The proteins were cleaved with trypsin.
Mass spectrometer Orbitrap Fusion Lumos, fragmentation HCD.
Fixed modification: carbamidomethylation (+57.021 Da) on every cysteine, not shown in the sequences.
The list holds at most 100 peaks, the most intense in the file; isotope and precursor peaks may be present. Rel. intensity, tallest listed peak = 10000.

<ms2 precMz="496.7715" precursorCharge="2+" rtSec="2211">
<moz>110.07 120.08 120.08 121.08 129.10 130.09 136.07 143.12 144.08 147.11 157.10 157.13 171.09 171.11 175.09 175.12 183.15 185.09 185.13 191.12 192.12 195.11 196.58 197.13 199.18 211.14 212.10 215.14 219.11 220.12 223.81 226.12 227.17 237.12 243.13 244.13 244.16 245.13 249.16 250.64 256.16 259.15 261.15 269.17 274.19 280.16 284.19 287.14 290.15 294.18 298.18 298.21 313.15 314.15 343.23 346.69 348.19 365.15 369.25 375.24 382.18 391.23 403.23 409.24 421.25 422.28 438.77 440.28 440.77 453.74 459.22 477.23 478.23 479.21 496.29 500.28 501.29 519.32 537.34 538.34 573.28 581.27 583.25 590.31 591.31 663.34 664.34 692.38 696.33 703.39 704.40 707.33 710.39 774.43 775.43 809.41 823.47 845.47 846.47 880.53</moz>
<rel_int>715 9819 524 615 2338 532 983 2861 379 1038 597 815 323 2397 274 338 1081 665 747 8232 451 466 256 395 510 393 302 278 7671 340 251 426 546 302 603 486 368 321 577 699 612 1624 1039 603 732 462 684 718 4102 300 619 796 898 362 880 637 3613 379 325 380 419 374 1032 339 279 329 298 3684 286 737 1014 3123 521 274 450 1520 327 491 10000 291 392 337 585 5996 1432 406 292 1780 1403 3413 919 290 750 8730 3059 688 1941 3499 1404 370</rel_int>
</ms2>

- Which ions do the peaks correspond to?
  147.11 y1 +K; 261.15 y2 +N; 348.19 y3 +S; 477.23 y4 +E; 590.31 y5 +L; 703.39 y6 +L; 774.43 y7 +A; 845.47 y8 +A; 219.11 b2 +FA; 290.15 b3 +A; 403.23 b4 +L; 129.10 y1-H2O; 130.09 y1-NH3; 244.13 y2-NH3; 459.22 y4-H2O; 573.28 y5-NH3; 191.12 a2; 375.24 a4; 157.13 int(AL-CO); 185.13 int(AL); 199.18 int(LL-CO); 215.14 int(LE-CO); 227.17 int(LL); 243.13 int(LE); 256.16 int(AAL); 298.21 int(ALL); 369.25 int(AALL); 120.08 immonium F; 121.08 immonium F isotope; 192.12 a2 isotope; 220.12 b2 isotope; 478.23 y4 isotope; 591.31 y5 isotope; 704.40 y6 isotope; 775.43 y7 isotope; 846.47 y8 isotope

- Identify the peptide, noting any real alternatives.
  FAALLESNK
Reliability: 0.99

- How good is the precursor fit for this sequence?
  The m/z should be 496.7742 in theory, so the error is -5.4 ppm.